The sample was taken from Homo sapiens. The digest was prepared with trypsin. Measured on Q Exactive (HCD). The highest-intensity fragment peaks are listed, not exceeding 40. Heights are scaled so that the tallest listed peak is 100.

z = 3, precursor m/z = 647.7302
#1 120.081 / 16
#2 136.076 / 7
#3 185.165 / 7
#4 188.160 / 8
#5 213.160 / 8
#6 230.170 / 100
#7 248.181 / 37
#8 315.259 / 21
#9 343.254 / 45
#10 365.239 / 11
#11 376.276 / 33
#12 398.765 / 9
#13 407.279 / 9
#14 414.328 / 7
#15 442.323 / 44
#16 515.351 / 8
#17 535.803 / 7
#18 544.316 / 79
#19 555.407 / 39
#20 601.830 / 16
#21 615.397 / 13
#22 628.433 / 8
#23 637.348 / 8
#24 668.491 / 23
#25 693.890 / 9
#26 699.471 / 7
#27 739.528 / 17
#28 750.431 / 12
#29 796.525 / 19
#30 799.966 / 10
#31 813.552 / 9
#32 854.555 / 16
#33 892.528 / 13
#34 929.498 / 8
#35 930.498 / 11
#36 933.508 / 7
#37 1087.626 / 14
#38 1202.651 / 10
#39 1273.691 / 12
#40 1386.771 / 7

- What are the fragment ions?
  376.276 [y1]; 813.552 [y5]; 407.279 [y5²⁺]; 1087.626 [y7]; 544.316 [y7²⁺]; 1202.651 [y8]; 601.830 [y8²⁺]; 1273.691 [y9]; 637.348 [y9²⁺]; 1386.771 [y10]; 693.890 [y10²⁺]; 750.431 [y11²⁺]; 799.966 [y12²⁺]; 343.254 [b1]; 442.323 [b2]; 555.407 [b3]; 668.491 [b4]; 739.528 [b5]; 854.555 [b6]; 515.351 [y2-NH3]; 628.433 [y3-NH3]; 699.471 [y4-NH3]; 796.525 [y5-NH3]; 398.765 [y5-NH3²⁺]; 535.803 [y7-NH3²⁺]; 315.259 [a1]; 414.328 [a2]; 185.165 [int(VI-CO)]; 213.160 [int(VI)]; 230.170 [cleaved tag]

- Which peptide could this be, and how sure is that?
  (+229.16)-LVILAN(+0.98)NC(+57.02)PALRK(+229.16)
Probability correct: 99%

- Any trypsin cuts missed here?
  Cleavage did not occur after R12; the total is 1.

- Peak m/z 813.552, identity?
  At m/z 813.552 the ion is y5, which denotes the last 5 residues (PALRK), charge 1+.